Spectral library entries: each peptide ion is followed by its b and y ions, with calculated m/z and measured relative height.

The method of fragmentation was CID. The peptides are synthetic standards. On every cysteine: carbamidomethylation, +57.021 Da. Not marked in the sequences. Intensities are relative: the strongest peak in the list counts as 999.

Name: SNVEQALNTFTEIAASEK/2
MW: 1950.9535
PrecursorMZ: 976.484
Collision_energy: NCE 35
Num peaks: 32
301.151 20 b_3
363.187 200 y_3
430.193 60 b_4
434.225 180 y_4
505.262 350 y_5
558.252 80 b_5
618.346 210 y_6
629.289 220 b_6
697.862 30 y_13++
742.373 330 b_7
747.388 160 y_7
761.891 30 y_14++
826.412 80 y_15++
848.436 390 y_8
856.416 130 b_8
875.947 30 y_16++
957.464 160 b_9
995.504 380 y_9
1096.552 480 y_10
1104.532 90 b_10
1205.580 50 b_11
1210.595 999 y_11
1323.679 559 y_12
1334.622 80 b_12
1394.716 380 y_13
1447.706 180 b_13
1518.743 120 b_14
1522.775 170 y_14
1589.781 150 b_15
1651.817 70 y_15
1676.813 50 b_16
1805.855 20 b_17

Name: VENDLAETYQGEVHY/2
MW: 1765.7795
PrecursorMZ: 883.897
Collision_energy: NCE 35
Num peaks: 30
319.140 100 y_2
343.161 100 b_3
418.208 120 y_3
458.188 110 b_4
498.725 30 y_8++
547.251 100 y_4
571.272 220 b_5
598.765 40 y_10++
604.273 669 y_5
642.309 220 b_6
655.307 50 y_11++
712.820 20 y_12++
732.331 280 y_6
769.842 190 y_13++
771.352 300 b_7
793.360 380 b_14++
834.363 30 y_14++
872.400 80 b_8
895.394 569 y_7
996.442 939 y_8
1035.463 160 b_9
1125.485 919 y_9
1163.521 280 b_10
1196.522 999 y_10
1220.543 70 b_11
1309.606 130 y_11
1349.586 80 b_12
1424.633 50 y_12
1448.654 90 b_13
1538.676 50 y_13

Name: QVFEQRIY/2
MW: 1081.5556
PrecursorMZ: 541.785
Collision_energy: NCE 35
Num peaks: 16
182.081 220 y_1
228.134 140 b_2
295.165 90 y_2
354.687 30 y_5++
375.203 60 b_3
394.706 70 b_6++
428.222 350 y_6++
451.266 999 y_3
477.756 60 y_7++
504.245 90 b_4
579.325 440 y_4
632.304 40 b_5
708.367 250 y_5
788.405 60 b_6
855.436 549 y_6
901.489 50 b_7

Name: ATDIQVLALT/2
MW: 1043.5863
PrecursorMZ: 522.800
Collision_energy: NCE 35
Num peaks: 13
173.092 59 b_2
233.150 176 y_2
288.119 29 b_3
304.187 206 y_3
401.203 147 b_4
417.271 911 y_4
516.339 176 y_5
529.262 147 b_5
628.330 999 b_6
644.398 176 y_6
741.414 676 b_7
812.451 411 b_8
925.535 676 b_9

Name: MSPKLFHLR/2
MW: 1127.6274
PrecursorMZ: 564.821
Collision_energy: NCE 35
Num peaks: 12
288.203 20 y_2
407.258 41 y_6++
425.262 61 y_3
455.785 999 y_7++
499.301 122 y_8++
557.312 82 b_5
572.330 143 y_4
685.414 245 y_5
704.380 41 b_6
813.509 41 y_6
910.562 82 y_7
954.523 20 b_8